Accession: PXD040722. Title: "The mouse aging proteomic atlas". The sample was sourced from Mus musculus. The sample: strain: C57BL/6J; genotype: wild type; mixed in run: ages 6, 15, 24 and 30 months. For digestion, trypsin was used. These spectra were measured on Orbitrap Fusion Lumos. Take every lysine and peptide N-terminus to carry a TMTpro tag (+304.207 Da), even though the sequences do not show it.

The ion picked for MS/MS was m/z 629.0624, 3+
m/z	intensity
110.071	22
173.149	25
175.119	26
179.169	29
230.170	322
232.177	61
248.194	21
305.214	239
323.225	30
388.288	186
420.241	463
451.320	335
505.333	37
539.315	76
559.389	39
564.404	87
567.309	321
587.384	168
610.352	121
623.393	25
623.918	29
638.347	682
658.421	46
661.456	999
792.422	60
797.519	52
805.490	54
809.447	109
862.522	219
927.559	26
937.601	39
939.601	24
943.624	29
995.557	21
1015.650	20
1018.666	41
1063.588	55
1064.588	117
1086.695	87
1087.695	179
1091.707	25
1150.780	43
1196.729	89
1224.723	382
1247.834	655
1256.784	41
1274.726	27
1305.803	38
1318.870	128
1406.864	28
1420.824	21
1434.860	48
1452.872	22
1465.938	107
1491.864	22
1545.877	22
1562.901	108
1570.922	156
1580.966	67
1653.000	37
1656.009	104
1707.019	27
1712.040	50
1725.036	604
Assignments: cleaved tag = 305.214, b1 = 420.241, y1 = 451.320, a2 = 539.315, y2 = 564.404, b2 = 567.309, PGK internal = 587.384, a3 = 610.352, parent-NH3^3 = 623.393, b3 = 638.347, APGK internal = 658.421, y3 = 661.456, b5 = 792.422, PGKPL internal = 797.519, y5 = 1150.780, a6 = 1196.729, b6 = 1224.723, y6 = 1247.834, y7 = 1318.870, a8 = 1406.864, b8 = 1434.860, y8 = 1465.938
ID: DFAPGKPLK
Confidence: confident
Competing matches: none
Modified residues: only the fixed ones
Formula: C70[13C]21H148N14[15N]6O21
Calculated mass: 1884.1655 Da
Mass error: -0.0 ppm
Share of listed intensity explained: 62%
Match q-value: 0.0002
Protein: Aconitate hydratase, mitochondrial (Aco2, Q99KI0)
Protein's organism: Mus musculus
Neutral mass: 1884.165 Da